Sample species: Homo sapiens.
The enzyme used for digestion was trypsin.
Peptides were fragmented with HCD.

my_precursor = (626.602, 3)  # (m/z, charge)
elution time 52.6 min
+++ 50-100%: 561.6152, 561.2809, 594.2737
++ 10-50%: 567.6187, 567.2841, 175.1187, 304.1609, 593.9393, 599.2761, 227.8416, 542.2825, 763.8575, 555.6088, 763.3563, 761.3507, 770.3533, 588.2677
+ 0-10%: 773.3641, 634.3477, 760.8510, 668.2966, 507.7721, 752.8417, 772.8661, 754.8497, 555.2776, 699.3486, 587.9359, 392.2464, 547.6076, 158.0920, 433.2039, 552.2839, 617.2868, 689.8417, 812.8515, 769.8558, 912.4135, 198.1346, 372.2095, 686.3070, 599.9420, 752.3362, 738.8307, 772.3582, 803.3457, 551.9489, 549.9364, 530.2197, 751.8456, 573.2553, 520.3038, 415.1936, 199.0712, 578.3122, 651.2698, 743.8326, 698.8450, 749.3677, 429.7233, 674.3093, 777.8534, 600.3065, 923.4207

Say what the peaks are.
y1+ +R 175.12
y2+ +E 304.16
y3+ +E 433.20
b1+ +[+304.2071]-S 392.25
b2+ +Q 520.30
b3+ +N 634.35
b5++ +HS 429.72
b6++ +R 507.77
y1-NH3+ 158.09
y3-H2O+ 415.19
y5-H3PO4+ 599.28
b7-H3PO4++ 542.28
b9-H3PO4++ 674.31
b10-H3PO4++ 738.83
b11-H3PO4++ 803.35
parent-H3PO4+++ 593.94
parent-H3PO4+++ isotope 594.27

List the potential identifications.
[+304.2071]-SQNHSRS[+79.9663]PS[+79.9663]EER (0.90); or [+304.2071]-SQNHS[+79.9663]RS[+79.9663]PSEER (0.05)